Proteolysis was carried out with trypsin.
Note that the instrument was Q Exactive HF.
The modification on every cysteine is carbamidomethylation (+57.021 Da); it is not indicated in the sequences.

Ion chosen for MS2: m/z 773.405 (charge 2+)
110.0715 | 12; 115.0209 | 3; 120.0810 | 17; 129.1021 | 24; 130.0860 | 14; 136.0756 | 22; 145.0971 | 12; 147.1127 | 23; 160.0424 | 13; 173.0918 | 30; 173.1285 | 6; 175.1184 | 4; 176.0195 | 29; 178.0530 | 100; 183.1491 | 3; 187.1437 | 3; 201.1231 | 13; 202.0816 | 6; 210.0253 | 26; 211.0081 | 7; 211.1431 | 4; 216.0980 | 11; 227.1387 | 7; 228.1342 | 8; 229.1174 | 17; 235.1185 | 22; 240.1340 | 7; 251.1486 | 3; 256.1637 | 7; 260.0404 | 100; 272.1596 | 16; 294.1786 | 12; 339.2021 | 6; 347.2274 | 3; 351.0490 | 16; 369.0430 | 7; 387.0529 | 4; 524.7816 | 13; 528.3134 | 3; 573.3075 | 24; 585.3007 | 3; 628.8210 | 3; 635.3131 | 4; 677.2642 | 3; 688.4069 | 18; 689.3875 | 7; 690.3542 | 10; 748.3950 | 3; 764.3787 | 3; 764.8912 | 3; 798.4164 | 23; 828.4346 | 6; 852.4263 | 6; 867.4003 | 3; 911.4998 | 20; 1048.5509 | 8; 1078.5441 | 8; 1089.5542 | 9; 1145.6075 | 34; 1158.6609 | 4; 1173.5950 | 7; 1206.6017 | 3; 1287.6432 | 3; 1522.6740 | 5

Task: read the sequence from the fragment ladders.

Neutral precursor mass: 1544.795 Da, from m/z 773.405 at charge 2+.

Here is the y series, read from the C-terminus and starting from water plus a proton (19.018):
y1 147.1127: +128.0949 = K
y2 294.1786: +147.0659 = F
y4 585.3007: +291.1221 = a gap that could be Q + Y
y 798.4164: +213.1157 = a gap that could be G + R, or N + V
y 911.4998: +113.0834 = L/I
y 1048.5509: +137.0511 = H
y 1145.6075: +97.0566 = P
Last y ion to whole peptide (MH+): 400.20 = a gap of unknown composition

b fragments, read from the N-terminus, starting with one proton (1.007):
b2 173.0918: +172.0845 = a gap that could be A + T
b3 272.1596: +99.0678 = V
b 635.3131: +363.1535 = a gap of unknown composition
b 748.3950: +113.0819 = L/I
b 1089.5542: +341.1592 = a gap of unknown composition
Difference between MH+ less water and the last b ion: 438.24 = a gap of unknown composition

Between the cleavages of b 272.1596 and y 1145.6075, by the precursor mass: 129.04 = E
Between the cleavages of b 1089.5542 and y 585.3007, by the precursor mass: 128.04 = Q
Between the cleavages of b 1089.5542 and y 294.1786, by the precursor mass: 163.08 = Y

Together the steps give <172.0845>VEPHL<213.1157>QYFK, with each open stretch written as its mass. L is written for L/I.

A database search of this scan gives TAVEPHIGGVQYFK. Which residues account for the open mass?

TA weighs 172.085, for the gap of 172.0845.
GGV weighs 213.111, for the gap of 213.1157.
The peptide's calculated mass is 1544.799 Da.

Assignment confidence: 0.99
What each peak is:
  110.0715 imm H
  120.0810 imm F
  129.1021 y1-18
  130.0860 y1-17
  136.0756 imm Y
  145.0971 a2
  147.1127 y1
  173.0918 b2
  228.1342 int IGG
  272.1596 b3
  294.1786 y2
  524.7816 y9^2+
  573.3075 y10^2+
  585.3007 y4
  628.8210 y11-18^2+
  635.3131 b6
  748.3950 b7
  764.8912 precursor-17^2+
  798.4164 y7
  911.4998 y8
  1048.5509 y9
  1089.5542 b11
  1145.6075 y10